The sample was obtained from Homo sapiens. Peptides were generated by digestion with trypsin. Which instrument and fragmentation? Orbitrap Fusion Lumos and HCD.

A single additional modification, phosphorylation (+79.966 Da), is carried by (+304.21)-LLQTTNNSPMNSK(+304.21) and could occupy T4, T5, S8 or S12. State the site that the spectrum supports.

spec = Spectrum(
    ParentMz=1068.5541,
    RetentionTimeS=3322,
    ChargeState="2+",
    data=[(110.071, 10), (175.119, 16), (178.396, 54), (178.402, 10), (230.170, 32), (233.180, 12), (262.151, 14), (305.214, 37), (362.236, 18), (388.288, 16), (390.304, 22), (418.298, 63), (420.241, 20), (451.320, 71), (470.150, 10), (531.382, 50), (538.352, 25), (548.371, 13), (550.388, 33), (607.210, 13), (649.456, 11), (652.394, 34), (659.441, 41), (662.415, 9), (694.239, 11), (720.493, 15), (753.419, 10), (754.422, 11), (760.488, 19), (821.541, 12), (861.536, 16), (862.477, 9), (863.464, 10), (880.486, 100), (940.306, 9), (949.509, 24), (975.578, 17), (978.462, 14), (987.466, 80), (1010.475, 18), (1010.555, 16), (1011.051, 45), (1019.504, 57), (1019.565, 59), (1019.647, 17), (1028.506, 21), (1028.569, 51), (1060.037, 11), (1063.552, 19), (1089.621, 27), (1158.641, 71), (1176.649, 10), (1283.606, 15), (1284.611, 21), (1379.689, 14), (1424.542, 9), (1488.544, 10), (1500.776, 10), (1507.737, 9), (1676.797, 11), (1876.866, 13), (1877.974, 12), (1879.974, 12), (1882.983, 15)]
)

Site = S8; peptide = (+304.21)-LLQTTNNS(+79.97)PMNSK(+304.21). The modification must be on S8, not on T5, to fit b5 at 861.536, b6 at 975.578 and b7 at 1089.621. Looking at b4 at 760.488, b6 at 975.578 and b7 at 1089.621, the match is with S8, not with T4. Looking at y2 at 538.352, y3 at 652.394 and y5 at 880.486, the match is with S8, not with S12.

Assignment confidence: 99%
Marked peaks: tag ion = 305.21 | a1 = 390.30 | b1 = 418.30 | y1 = 451.32 | b2 = 531.38 | y2 = 538.35 | y3 = 652.39 | b3 = 659.44 | b4 = 760.49 | b5 = 861.54 | y5-H2O = 862.48 | y5-NH3 = 863.46 | y5 = 880.49 | y6-H3PO4 = 949.51 | b6 = 975.58 | prec-H3PO4(2+) = 1019.57 | prec-NH3(2+) = 1060.04 | y7-H3PO4 = 1063.55 | b7 = 1089.62 | b8-H3PO4 = 1158.64 | y10-H3PO4 = 1379.69 | b11-H3PO4 = 1500.78 | y11-H3PO4 = 1507.74